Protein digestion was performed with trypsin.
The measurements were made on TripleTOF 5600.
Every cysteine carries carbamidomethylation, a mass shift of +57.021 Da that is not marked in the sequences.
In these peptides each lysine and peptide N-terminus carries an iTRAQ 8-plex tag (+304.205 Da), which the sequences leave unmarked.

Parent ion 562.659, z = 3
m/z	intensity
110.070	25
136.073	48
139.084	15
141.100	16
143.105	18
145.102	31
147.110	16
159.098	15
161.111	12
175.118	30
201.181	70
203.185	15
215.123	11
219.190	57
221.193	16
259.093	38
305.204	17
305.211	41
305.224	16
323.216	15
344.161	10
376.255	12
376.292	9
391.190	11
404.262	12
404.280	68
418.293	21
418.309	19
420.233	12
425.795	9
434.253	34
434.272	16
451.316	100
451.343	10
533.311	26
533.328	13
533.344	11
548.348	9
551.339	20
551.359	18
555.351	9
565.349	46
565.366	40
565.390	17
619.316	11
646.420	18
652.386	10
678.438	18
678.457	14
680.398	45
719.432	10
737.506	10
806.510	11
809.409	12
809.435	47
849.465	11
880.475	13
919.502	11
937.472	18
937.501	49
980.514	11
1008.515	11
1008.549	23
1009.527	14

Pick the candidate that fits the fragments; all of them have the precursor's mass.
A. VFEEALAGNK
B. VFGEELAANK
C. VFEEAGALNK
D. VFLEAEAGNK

It is C, VFEEAGALNK. b and y ions matched in the spectrum: 8 for A, 4 for B, 11 for C and 4 for D.

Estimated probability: 0.99
Peak labels: {"376.292": "a1", "404.280": "b1", "451.316": "y1", "533.344": "b2-H2O", "551.359": "b2", "565.366": "y2", "652.386": "a3", "678.438": "y3", "680.398": "b3", "806.510": "y5", "809.435": "b4", "880.475": "b5", "937.501": "b6", "1008.515": "b7"}